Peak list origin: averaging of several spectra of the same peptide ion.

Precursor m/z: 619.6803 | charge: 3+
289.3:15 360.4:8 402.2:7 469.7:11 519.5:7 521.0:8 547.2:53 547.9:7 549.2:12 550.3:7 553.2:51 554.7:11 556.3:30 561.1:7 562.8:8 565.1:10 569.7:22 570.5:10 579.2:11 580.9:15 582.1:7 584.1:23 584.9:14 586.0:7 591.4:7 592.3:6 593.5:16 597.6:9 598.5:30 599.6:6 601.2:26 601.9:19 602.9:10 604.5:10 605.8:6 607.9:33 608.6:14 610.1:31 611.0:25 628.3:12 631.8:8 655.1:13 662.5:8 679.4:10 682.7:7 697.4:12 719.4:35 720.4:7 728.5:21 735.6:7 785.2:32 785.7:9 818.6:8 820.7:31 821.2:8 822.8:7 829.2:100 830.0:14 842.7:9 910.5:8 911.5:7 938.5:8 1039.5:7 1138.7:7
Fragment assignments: 289.3 = y2 +NR, 402.2 = y3 +L, 549.2 = y4 +M[Oxidation], 719.4 = y6 +VA, 360.4 = y6²⁺, 818.6 = y7 +V, 580.9 = y10²⁺ +TQL, 829.2 = y15²⁺, 598.5 = b6, 697.4 = b7 +V, 1039.5 = b10 +TQL, 1138.7 = b11 +V, 569.7 = b11²⁺, 655.1 = b13²⁺ +VA, 785.2 = b15²⁺ +M[Oxidation]L, 679.4 = b7-H2O, 599.6 = b6 isotope, 720.4 = y6 isotope
Assignment: LSPSVNVTQLVVAM[Oxidation]LNR
Match probability: 0.99
Alternatives: none
Share of listed intensity explained: 34%; Cleavages seen: 8 of 16

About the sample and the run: This sample is of Schizosaccharomyces pombe origin. The experiment used CID for fragmentation. The fragment scans are low resolution (about ±0.5 m/z).